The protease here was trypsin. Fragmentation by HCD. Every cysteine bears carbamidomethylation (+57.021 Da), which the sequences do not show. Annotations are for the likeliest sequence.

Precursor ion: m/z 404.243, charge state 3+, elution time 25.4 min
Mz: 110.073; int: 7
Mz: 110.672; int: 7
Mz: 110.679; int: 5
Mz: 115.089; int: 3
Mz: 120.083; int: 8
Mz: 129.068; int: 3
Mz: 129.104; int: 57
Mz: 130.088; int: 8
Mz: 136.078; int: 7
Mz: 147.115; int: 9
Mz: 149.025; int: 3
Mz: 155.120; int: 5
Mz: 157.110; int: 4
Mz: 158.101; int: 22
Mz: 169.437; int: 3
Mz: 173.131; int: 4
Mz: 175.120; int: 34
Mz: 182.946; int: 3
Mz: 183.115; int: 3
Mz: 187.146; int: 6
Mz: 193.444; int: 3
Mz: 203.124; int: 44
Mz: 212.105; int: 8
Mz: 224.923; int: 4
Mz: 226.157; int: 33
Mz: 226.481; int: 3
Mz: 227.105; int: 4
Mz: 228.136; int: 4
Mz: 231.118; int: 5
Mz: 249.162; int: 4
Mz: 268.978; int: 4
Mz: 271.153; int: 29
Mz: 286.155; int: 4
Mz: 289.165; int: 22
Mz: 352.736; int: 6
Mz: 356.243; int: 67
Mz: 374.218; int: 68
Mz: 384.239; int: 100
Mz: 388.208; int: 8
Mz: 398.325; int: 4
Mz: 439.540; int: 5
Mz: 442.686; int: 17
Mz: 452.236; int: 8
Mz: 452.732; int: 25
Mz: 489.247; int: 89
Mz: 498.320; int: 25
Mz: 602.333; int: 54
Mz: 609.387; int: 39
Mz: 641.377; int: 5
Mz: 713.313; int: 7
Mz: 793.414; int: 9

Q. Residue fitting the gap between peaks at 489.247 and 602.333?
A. The observed gap, 113.086, agrees with the residue mass of leucine or isoleucine (L/I), 113.084.

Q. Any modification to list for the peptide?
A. None.

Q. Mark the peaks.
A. 136.078 [b_2++] | 157.110 [y_1-H2O] | 175.120 [y_1] | 226.157 [PK internal] | 228.136 [NI internal] | 271.153 [b_2] | 286.155 [y_2-NH3] | 352.736 [b_6-H2O++] | 356.243 [a_3] | 374.218 [y_3] | 384.239 [b_3] | 489.247 [y_4] | 602.333 [y_5] | 609.387 [b_5]

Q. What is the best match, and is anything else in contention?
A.
#1 RNIPKLDAQR (very high, 99%)

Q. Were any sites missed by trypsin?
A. 2 in total, after R1 and K5.

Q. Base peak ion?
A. It is b_3 at m/z 384.239: the first 3 residues (RNI), charge 1+.

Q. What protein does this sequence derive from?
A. TIMELESS-interacting protein (TIPIN, Q9BVW5), residues 62 to 71.